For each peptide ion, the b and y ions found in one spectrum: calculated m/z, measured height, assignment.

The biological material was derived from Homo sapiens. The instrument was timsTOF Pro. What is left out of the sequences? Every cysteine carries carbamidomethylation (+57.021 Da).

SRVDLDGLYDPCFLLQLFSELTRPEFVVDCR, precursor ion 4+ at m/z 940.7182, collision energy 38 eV
(335.150 28) = y2+
(450.177 23) = y3+
(510.261 47) = b9++
(549.245 30) = y4+
(567.775 45) = b10++
(571.320 37) = b5+
(589.293 28) = y9++
(616.301 31) = b11++
(639.817 39) = y10++
(686.347 18) = b6+
(696.317 27) = b12++
(696.359 24) = y11++
(743.368 61) = b7+
(760.880 42) = y12++
(769.851 48) = b13++
(795.382 4) = y6+
(804.396 49) = y13++
(826.393 45) = b14++
(856.452 29) = b8+
(877.930 100) = y14++
(882.935 18) = b15++
(934.472 39) = y15++
(946.964 15) = b16++
(998.501 44) = y16++
(1003.506 26) = b17++
(1019.516 19) = b9+
(1055.043 44) = y17++
(1111.586 38) = y18++
(1134.543 18) = b10+
(1313.661 28) = y21++
(1391.626 13) = b12+

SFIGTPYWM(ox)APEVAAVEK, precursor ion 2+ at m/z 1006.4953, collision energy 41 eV
(506.261 47) = b5+
(517.298 76) = y5+
(766.377 91) = b7+
(842.462 42) = y8+
(913.499 66) = y9+
(1099.492 100) = b9+
(1170.529 100) = b10+

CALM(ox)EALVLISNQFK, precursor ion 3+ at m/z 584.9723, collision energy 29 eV
(425.245 100) = y7++
(536.283 45) = y4+
(621.237 8) = b5+
(623.315 70) = y5+
(692.274 68) = b6+
(736.399 35) = y6+
(761.421 66) = y13++
(805.358 54) = b7+
(1017.511 39) = b9+

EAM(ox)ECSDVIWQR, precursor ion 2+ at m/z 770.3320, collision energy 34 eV
(303.178 36) = y2+
(348.122 23) = b3+
(477.165 32) = b4+
(489.257 88) = y3+
(602.341 100) = y4+
(701.409 45) = y5+
(816.436 32) = y6+
(903.468 55) = y7+
(1051.407 10) = b9+
(1063.499 19) = y8+
(1192.542 30) = y9+

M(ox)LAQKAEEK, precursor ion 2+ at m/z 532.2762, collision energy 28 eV
(261.127 41) = b2+
(332.164 48) = b3+
(460.222 81) = b4+
(588.317 8) = b5+
(732.389 38) = y6+
(803.426 100) = y7+
(916.510 58) = y8+
(917.440 31) = b8+

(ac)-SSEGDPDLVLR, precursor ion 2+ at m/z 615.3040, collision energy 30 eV
(217.082 9) = b2+
(288.203 31) = y2+
(387.271 100) = y3+
(615.226 39) = b6+
(730.253 25) = b7+
(843.337 34) = b8+
(942.405 7) = b9+
(1055.489 16) = b10+